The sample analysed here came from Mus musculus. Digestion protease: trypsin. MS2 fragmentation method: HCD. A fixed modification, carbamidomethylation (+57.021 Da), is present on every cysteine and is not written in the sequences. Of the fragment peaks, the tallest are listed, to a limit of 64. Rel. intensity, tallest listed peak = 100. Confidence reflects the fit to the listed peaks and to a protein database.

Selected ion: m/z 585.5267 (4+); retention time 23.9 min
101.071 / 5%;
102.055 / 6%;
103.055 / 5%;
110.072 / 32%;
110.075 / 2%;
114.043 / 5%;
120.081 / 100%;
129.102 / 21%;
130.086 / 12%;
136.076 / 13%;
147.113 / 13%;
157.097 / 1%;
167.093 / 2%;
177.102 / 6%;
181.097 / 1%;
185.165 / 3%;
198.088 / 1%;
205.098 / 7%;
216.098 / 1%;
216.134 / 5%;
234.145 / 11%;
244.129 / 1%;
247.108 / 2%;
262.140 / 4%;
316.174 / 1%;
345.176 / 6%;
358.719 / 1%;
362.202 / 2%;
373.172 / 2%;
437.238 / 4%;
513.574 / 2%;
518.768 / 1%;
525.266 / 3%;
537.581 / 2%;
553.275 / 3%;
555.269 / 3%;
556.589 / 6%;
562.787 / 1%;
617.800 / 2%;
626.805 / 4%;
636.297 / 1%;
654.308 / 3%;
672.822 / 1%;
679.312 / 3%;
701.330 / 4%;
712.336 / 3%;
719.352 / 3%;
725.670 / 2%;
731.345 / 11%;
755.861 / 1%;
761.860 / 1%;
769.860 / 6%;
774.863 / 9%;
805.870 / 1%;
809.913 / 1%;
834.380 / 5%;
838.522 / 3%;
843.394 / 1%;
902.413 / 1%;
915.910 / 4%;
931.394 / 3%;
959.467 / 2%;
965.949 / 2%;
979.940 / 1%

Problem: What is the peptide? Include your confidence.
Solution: FGVEQDRMDRSAVGHEYQSK
Posterior probability: 99%

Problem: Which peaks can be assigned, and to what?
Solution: 101.07 is Imm-Q; 102.06 is Imm-E; 110.07 is Imm-H; 120.08 is Imm-F; 129.10 is y_1-H2O; 130.09 is y_1-NH3; 136.08 is Imm-Y; 147.11 is y_1; 157.10 is internal-GV; 177.10 is a_2; 198.09 is internal-QS-H2O; 205.10 is b_2; 216.10 is internal-QS; 216.13 is y_2-H2O; 234.15 is y_2; 345.18 is y_3-NH3; 362.20 is y_3; 525.27 is y_4; 555.27 is y_14+++; 636.30 is y_16+++; 654.31 is y_5; 679.31 is y_17+++; 712.34 is y_18+++; 731.35 is y_19+++; 774.86 is b_14++; 834.38 is b_15-H2O++; 843.39 is b_15++